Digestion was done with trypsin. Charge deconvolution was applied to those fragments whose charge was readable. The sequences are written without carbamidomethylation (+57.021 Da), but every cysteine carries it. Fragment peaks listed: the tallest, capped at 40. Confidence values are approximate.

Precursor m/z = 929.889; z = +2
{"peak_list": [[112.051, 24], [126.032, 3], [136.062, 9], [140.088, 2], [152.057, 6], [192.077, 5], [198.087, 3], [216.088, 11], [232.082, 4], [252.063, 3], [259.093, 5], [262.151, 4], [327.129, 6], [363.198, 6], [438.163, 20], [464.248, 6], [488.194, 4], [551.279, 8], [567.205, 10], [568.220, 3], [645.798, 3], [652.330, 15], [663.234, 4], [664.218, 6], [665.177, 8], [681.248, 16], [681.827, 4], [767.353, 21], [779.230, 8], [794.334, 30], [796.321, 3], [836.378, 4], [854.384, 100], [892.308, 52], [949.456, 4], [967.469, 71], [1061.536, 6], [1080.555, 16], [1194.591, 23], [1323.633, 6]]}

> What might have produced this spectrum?
[Gln->pyro-Glu]-QES[Phospho]QENLLSDTSTTSR
Confidence in the match: 99%

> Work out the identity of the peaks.
  854.384 y8
  967.469 y9
  892.308 b7
  794.334 b7-H3PO4
  1194.591 y11
  767.353 y7
  438.163 b4-H3PO4
  1080.555 y10
  681.248 b6-H3PO4
  652.330 y6
  567.205 b5-H3PO4
  551.279 y5
  779.230 b6
  665.177 b5
  363.198 y3
  1323.633 y12
  464.248 y4
  836.378 y8-H2O
  949.456 y9-H2O
  262.151 y2

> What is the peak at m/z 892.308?
The peak at m/z 892.308 is assigned to b7, which represents the first 7 residues (QESQENL), charge 1+.

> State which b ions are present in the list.
b5, b6 and b7.

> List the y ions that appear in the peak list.
y2, y3, y4, y5, y6, y7, y8, y9, y10, y11 and y12.